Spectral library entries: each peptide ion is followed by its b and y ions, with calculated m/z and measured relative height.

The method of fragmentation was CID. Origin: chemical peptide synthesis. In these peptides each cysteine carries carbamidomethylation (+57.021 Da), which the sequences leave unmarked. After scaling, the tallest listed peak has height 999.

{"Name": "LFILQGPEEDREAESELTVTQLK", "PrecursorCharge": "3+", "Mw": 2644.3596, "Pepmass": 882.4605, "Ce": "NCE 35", "peakList": [[261.160, 40, "b2"], [374.244, 90, "b3"], [388.255, 10, "y3"], [487.328, 50, "b4"], [489.303, 50, "y4"], [588.372, 50, "y5"], [615.386, 80, "b5"], [672.408, 30, "b6"], [689.419, 90, "y6"], [714.362, 30, "b12++"], [749.880, 30, "b13++"], [752.404, 20, "y13++"], [769.461, 20, "b7"], [802.503, 100, "y7"], [809.918, 50, "y14++"], [814.402, 60, "b14++"], [857.918, 50, "b15++"], [922.439, 70, "b16++"], [931.546, 30, "y8"], [978.981, 70, "b17++"], [987.487, 210, "y17++"], [1015.997, 999, "y18++"], [1018.578, 60, "y9"], [1029.505, 40, "b18++"], [1079.039, 60, "b19++"], [1080.027, 220, "y19++"], [1129.563, 30, "b20++"], [1136.569, 360, "y20++"], [1147.620, 50, "y10"], [1193.592, 270, "b21++"], [1250.134, 30, "b22++"]]}

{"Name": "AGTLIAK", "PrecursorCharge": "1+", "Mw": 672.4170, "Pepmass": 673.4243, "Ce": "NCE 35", "peakList": [[218.150, 208, "y2"], [230.114, 187, "b3"], [331.234, 624, "y3"], [343.198, 999, "b4"], [444.318, 187, "y4"], [456.282, 937, "b5"], [527.319, 624, "b6"], [545.366, 291, "y5"], [602.387, 83, "y6"]]}

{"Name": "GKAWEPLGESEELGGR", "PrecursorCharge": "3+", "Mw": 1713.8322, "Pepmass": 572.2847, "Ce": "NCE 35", "peakList": [[175.119, 20, "y1"], [186.124, 20, "b2"], [232.140, 90, "y2"], [257.161, 20, "b3"], [289.162, 719, "y3"], [330.669, 20, "y6++"], [335.171, 20, "b6++"], [374.185, 160, "y7++"], [391.713, 70, "b7++"], [402.246, 539, "y4"], [420.224, 40, "b8++"], [438.707, 40, "y8++"], [443.240, 180, "b4"], [467.217, 120, "y9++"], [484.745, 310, "b9++"], [523.759, 20, "y10++"], [528.261, 240, "b10++"], [531.289, 599, "y5"], [592.783, 260, "b11++"], [636.807, 130, "y12++"], [657.304, 609, "b12++"], [660.331, 240, "y6"], [669.336, 30, "b6"], [713.846, 999, "b13++"], [729.847, 50, "y13++"], [742.357, 260, "b14++"], [747.363, 370, "y7"], [765.365, 60, "y14++"], [770.868, 40, "b15++"], [782.420, 210, "b7"], [839.441, 80, "b8"], [876.406, 40, "y8"], [933.427, 210, "y9"], [968.484, 170, "b9"], [1046.511, 20, "y10"], [1055.516, 50, "b10"], [1184.558, 20, "b11"]]}

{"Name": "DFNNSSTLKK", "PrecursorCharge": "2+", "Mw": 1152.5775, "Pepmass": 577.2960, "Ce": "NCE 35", "peakList": [[263.103, 70, "b2"], [275.208, 50, "y2"], [377.146, 30, "b3"], [388.292, 30, "y3"], [389.227, 20, "y7++"], [446.248, 330, "y8++"], [489.340, 40, "y4"], [491.188, 30, "b4"], [519.783, 999, "y9++"], [663.404, 200, "y6"], [777.446, 240, "y7"], [879.384, 40, "b8"], [891.489, 280, "y8"], [1007.479, 10, "b9"]]}

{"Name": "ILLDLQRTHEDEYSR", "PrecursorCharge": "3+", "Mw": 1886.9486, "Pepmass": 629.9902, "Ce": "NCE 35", "peakList": [[227.175, 60, "b2"], [425.214, 20, "y3"], [455.286, 30, "b4"], [468.196, 20, "y7++"], [545.822, 40, "b9++"], [596.771, 60, "y9++"], [610.343, 40, "b10++"], [660.800, 90, "y10++"], [667.857, 40, "b11++"], [669.284, 50, "y5"], [717.342, 160, "y11++"], [732.378, 20, "b12++"], [774.856, 330, "y12++"], [798.326, 50, "y6"], [831.398, 999, "y13++"], [887.940, 140, "y14++"]]}

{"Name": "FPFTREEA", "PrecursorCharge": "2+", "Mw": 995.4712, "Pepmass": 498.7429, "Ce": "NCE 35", "peakList": [[219.098, 10, "y2"], [245.128, 120, "b2"], [376.682, 110, "y6++"], [389.698, 10, "b6++"], [392.197, 40, "b3"], [425.209, 999, "y7++"], [454.219, 230, "b7++"], [504.241, 30, "y4"], [605.289, 140, "y5"], [649.346, 20, "b5"], [752.357, 450, "y6"], [778.388, 20, "b6"], [849.410, 90, "y7"]]}